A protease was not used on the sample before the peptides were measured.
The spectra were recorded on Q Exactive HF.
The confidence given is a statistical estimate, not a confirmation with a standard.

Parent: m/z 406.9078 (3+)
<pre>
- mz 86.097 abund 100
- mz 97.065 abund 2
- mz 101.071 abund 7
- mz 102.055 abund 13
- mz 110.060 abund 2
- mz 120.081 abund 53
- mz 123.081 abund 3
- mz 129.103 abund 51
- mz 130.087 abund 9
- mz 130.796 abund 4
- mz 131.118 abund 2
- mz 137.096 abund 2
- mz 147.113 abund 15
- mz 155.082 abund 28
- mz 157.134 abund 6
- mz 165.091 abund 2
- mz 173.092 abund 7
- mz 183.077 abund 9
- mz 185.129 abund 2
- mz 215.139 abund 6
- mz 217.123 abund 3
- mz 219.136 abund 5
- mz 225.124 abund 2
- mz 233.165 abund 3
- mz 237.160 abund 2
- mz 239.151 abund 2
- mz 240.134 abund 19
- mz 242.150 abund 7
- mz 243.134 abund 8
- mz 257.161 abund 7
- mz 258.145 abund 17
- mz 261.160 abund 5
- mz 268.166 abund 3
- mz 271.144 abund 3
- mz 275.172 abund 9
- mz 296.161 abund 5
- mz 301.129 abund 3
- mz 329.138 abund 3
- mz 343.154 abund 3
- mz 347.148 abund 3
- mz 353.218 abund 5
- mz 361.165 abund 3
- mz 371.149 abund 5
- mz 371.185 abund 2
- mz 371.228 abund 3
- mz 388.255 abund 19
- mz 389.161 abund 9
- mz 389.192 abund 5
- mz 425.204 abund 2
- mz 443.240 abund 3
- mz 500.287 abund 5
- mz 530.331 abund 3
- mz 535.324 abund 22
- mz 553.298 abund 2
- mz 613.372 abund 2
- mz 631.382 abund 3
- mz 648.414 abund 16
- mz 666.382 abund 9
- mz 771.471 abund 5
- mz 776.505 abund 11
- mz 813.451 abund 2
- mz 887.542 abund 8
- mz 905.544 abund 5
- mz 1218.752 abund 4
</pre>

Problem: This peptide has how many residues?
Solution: The peptide is 10 residues long.

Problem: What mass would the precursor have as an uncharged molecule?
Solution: Evaluating 3 × (m/z − 1.00728) gives 1217.702 Da.

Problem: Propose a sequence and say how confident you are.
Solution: EALEKLFLQK
Confidence: high, 99%

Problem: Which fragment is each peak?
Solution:
ion	m/z
Imm-L/I	86.097
Imm-F	120.081
y1-H2O	129.103
y4	535.324
y3	388.255
y2-NH3	258.145
y5	648.414
y1	147.113
a1	102.055
y6	776.505
b2-H2O	183.077
y2	275.172
b6-H2O	666.382
y1-NH3	130.087
y7-H2O	887.542
internal-LE	243.134
internal-LQ	242.150
Imm-Q	101.071
y2-H2O	257.161
a2	173.092
internal-AL-CO	157.134
internal-LE-CO	215.139
internal-LF	261.160
y7	905.544
b3-H2O	296.161
internal-LF-CO	233.165
y4++	268.166
y3-NH3	371.228
y5-NH3	631.382
b4-H2O	425.204
internal-AL	185.129
b7-H2O	813.451
internal-LE-H2O	225.124
b5-H2O	553.298

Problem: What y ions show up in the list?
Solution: y1, y2, y3, y4, y5, y6 and y7.